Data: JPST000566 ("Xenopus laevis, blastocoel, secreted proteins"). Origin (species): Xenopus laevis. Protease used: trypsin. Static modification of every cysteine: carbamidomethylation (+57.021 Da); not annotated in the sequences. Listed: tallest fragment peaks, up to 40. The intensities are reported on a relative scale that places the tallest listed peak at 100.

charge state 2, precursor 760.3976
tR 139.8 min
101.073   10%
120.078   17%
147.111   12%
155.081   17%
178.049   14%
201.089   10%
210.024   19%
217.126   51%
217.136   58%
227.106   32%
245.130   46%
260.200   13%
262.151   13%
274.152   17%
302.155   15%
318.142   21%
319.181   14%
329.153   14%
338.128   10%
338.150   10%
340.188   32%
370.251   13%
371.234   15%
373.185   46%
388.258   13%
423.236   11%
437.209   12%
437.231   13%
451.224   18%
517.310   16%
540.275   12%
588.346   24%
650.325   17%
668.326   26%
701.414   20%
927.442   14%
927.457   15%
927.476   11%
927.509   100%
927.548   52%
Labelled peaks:
147.111  y1+ +K
260.200  y2+ +L
388.258  y3+ +Q
517.310  y4+ +E
588.346  y5+ +A
701.414  y6+ +L
927.509  y8+ +PE
650.325  y11++ +PFQ
318.142  b3+ +YGP
371.234  y3-NH3+
340.188  int PEL
373.185  int PFQ
668.326  int PELAEQ
101.073  imm. Q
120.078  imm. F
Sequence: YGPFQPELAEQLK
Certainty: secure, 99%
Modifications: none | Chemical formula: C71H106N16O21 | Monoisotopic mass: 1518.7718 Da | Mass error: +5.8 ppm | Matched intensity: 43% | Bonds covered: 9 of 12 | Precursor neutral mass: 1518.781 Da | Stretches of unproven order: Y1-G2, F4-Q5, P6-E7